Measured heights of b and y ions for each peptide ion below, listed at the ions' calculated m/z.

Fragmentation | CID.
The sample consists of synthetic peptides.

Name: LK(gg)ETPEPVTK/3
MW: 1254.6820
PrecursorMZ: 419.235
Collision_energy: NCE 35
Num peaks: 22
147.113 1 y1
222.644 38 y4++
243.140 1 b3++
248.160 2 y2
293.663 22 b4++
335.692 72 y6++
342.190 14 b5++
347.229 2 y3
356.229 6 b2
386.216 4 y7++
406.711 81 b6++
444.282 100 y4
450.737 4 y8++
455.237 1 b7++
485.272 3 b3
504.772 1 b8++
555.295 5 b9++
571.806 4 y9++
573.324 5 y5
586.320 32 b4
670.377 20 y6
812.415 11 b6

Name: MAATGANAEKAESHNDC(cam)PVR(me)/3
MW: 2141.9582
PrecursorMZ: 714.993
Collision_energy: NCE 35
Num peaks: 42
203.085 2 b2
274.122 7 b3
288.203 1 y2
330.660 3 y5++
375.170 4 b4
385.256 2 y3
387.682 9 y6++
432.191 7 b5
456.211 6 y7++
473.227 2 b10++
499.727 30 y8++
503.228 6 b6
508.745 2 b11++
545.286 25 y4
564.249 9 y9++
599.767 16 y10++
617.271 1 b7
660.313 16 y5
663.815 14 y11++
685.312 10 b14++
688.308 25 b8
728.336 1 y12++
742.333 12 b15++
763.854 16 y13++
774.356 21 y6
799.847 21 b16++
820.876 38 y14++
856.394 34 y15++
879.862 1 b17++
884.905 100 y16++
911.415 7 y7
928.389 3 b18++
935.429 44 y17++
945.446 3 b10
970.948 74 y18++
977.923 7 b19++
998.447 13 y8
1006.466 32 y19++
1127.490 9 y9
1145.526 18 b12
1198.527 3 y10
1326.622 4 y11

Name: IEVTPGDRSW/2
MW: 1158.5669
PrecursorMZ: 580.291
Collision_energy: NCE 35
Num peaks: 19
205.097 1 y1
243.134 34 b2
342.202 15 b3
359.169 14 y6++
409.693 3 y7++
443.250 34 b4
448.230 2 y3
459.227 5 y8++
478.246 1 b9++
523.749 2 y9++
540.303 1 b5
563.257 3 y4
620.279 4 y5
717.331 100 y6
818.379 41 y7
868.452 1 b8
917.448 38 y8
955.484 3 b9
1046.490 1 y9

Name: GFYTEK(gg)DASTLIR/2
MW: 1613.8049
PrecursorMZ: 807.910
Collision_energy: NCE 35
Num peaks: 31
288.203 14 y2
330.706 1 y6++
368.160 5 b3
388.219 2 y7++
401.287 18 y3
469.208 7 b4
478.211 1 b7++
502.335 30 y4
509.288 10 y8++
557.246 1 b9++
573.809 26 y9++
589.367 46 y5
598.251 7 b5
624.333 56 y10++
660.404 52 y6
664.312 1 b11++
705.865 74 y11++
720.854 4 b12++
775.431 100 y7
779.399 27 y12++
840.389 23 b6
955.416 19 b7
1017.569 67 y8
1026.453 19 b8
1113.485 13 b9
1146.611 28 y9
1214.532 10 b10
1247.659 24 y10
1327.616 14 b11
1410.722 3 y11
1440.701 26 b12

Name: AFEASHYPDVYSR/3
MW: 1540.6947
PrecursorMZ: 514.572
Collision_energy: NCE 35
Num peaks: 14
219.113 12 b2
348.155 4 b3
368.685 4 y6++
419.193 2 b4
425.214 5 y3
452.203 1 b8++
524.283 2 y4
559.251 3 b10++
562.262 9 y9++
597.781 17 y10++
639.310 2 y5
662.302 100 y11++
736.362 5 y6
806.347 2 b7

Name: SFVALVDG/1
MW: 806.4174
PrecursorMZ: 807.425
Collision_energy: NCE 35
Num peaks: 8
334.176 3 b3
403.219 3 y4
405.213 8 b4
474.256 4 y5
518.297 44 b5
573.324 5 y6
617.366 100 b6
732.393 47 b7

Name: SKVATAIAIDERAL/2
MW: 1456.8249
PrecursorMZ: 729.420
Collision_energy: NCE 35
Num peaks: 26
216.134 5 b2
315.203 9 b3
359.240 8 y3
386.240 12 b4
428.269 4 b9++
487.287 10 b5
488.283 74 y4
558.325 24 b6
572.322 3 y11++
603.310 41 y5
621.856 1 y12++
628.354 23 b12++
663.872 59 b13++
671.409 50 b7
685.904 4 y13++
716.394 40 y6
742.446 19 b8
787.431 100 y7
855.530 29 b9
900.515 74 y8
970.557 52 b10
971.552 62 y9
1072.600 42 y10
1099.599 7 b11
1143.637 52 y11
1242.705 38 y12